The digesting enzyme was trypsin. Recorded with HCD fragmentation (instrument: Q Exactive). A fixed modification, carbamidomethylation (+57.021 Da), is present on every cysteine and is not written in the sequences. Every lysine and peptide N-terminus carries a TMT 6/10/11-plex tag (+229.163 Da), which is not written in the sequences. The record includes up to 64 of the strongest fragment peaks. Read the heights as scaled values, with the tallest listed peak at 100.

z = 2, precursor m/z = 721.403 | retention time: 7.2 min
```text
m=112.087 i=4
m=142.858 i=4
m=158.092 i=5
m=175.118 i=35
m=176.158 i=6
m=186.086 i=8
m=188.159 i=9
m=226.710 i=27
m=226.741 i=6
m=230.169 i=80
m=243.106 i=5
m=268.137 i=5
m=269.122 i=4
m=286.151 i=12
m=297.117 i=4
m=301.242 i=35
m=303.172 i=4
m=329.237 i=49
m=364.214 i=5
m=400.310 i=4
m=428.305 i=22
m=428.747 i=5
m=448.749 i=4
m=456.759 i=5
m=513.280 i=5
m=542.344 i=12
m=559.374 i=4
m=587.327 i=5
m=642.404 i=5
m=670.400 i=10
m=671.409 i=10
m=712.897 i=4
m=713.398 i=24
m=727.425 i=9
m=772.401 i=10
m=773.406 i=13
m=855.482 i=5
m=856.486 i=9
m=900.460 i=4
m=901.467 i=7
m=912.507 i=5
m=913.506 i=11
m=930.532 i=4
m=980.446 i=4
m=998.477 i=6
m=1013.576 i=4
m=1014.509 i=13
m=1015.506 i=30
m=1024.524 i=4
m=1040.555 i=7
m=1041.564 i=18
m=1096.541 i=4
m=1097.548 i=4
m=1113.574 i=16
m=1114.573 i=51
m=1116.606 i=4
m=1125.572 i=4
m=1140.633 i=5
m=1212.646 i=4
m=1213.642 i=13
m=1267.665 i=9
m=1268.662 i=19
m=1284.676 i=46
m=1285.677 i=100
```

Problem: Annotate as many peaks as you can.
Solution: intact tag at 230.17, b1 at 329.24, y1 at 175.12, a1 at 301.24, b2 at 428.31, y10 at 1113.57, y9 at 1014.51, y2-NH3 at 286.15, b3 at 542.34, y7 at 772.40, b4 at 670.40, b10 at 1267.67, b5 at 727.43, b8 at 1040.56, y5 at 587.33, a4 at 642.40, internal GQG at 243.11, b6 at 855.48, y1-NH3 at 158.09, b7 at 912.51, y4-NH3 at 513.28, precursor-NH3^2+ at 712.90, imm R-NH3 at 112.09, a2 at 400.31, y10-NH3 isotope at 1097.55, y2 at 303.17, y10-NH3 at 1096.54, y8 at 900.46

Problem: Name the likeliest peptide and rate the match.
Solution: VVNQGQGQVQR (firm)

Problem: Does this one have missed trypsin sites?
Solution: No missed cleavages.